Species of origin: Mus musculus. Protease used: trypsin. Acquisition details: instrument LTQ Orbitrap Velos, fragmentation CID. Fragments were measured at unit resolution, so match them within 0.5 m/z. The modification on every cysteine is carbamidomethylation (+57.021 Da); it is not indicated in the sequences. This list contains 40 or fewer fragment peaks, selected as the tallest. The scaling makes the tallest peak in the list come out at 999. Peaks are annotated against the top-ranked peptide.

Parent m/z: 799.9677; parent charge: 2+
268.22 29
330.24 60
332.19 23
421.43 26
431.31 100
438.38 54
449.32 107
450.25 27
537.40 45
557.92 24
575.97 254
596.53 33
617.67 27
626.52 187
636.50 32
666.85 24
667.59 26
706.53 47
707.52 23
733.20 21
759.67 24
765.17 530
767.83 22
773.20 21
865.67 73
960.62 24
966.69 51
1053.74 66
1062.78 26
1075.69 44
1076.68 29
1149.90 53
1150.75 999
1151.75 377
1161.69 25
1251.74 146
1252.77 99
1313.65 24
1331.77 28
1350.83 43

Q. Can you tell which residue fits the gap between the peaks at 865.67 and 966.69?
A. Gap 101.02: threonine (T), residue mass 101.05.

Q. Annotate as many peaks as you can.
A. 268.22 [y_2 +LK(+8)]; 438.38 [y_4 +GI]; 537.40 [y_5 +V]; 636.50 [y_6 +V]; 865.67 [y_8 +TQ]; 966.69 [y_9 +T]; 1053.74 [y_10 +S]; 1150.75 [y_11 +P]; 575.97 [y_11^2]; 1251.74 [y_12 +T]; 626.52 [y_12^2]; 1350.83 [y_13 +V]; 449.32 [b_4]; 1161.69 [b_11]; 1331.77 [b_13 +GI]; 330.24 [b_3-18]; 431.31 [b_4-18]; 450.25 [b_4 M+1]; 1151.75 [y_11 M+1]; 1252.77 [y_12 M+1]

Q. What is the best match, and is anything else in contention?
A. FTVTPSTTQVVGILK(+8) [secure]

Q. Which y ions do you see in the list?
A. y2, y4, y5, y6, y8, y9, y10, y11, y12 and y13.

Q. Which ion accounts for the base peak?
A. m/z 1150.75, ion y_11, the last 11 residues (PSTTQVVGILK), charge 1+.

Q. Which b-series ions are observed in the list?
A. b4, b11 and b13.

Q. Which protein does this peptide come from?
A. F-actin-capping protein subunit alpha-2 (Capza2, P47754), residues 179 to 193.